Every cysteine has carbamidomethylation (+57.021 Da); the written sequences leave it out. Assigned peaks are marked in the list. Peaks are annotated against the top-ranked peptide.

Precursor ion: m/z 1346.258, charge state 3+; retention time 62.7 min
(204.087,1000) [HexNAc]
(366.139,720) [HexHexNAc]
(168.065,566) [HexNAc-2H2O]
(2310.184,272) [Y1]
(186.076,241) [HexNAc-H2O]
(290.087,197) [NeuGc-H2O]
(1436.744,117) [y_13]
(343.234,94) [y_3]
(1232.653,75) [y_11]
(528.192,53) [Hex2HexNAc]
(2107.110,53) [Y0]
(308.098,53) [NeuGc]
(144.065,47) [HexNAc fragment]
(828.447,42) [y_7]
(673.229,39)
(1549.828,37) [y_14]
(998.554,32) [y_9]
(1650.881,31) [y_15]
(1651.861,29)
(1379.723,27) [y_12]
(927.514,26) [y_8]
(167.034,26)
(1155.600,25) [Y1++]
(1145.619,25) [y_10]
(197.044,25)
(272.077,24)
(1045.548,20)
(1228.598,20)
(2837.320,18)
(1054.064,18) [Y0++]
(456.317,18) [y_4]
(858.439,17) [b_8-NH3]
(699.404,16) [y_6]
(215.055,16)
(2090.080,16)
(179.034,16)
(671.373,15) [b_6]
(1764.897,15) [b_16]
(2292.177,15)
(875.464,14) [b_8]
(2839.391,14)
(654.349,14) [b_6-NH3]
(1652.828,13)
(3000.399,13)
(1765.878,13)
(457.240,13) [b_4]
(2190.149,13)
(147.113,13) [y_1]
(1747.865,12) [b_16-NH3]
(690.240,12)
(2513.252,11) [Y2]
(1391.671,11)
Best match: LTN(+1929.67)QTLGFSFAVEQDIPVK
Confidence: strong
Lower-ranked matches: none in contention
Modified residues: an N-glycan of composition HexNAc4Hex5NeuGc1 on N3
Chemical formula: C169H270N28O84
Calculated mass: 4035.7717 Da
From protein: Pregnancy zone protein (Pzp, Q61838)
Location: 1441-1459
Taxon: Mus musculus

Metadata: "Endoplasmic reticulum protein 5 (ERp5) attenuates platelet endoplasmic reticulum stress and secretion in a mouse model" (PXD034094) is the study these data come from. Taxonomy: Mus musculus. Conditions of this sample: genotype: wild type; material: platelet releasate; treatment: thrombin 0.5 U/ml; time: 5 min; sex: male. Digestion enzyme: trypsin. Acquisition: HCD on Q Exactive HF.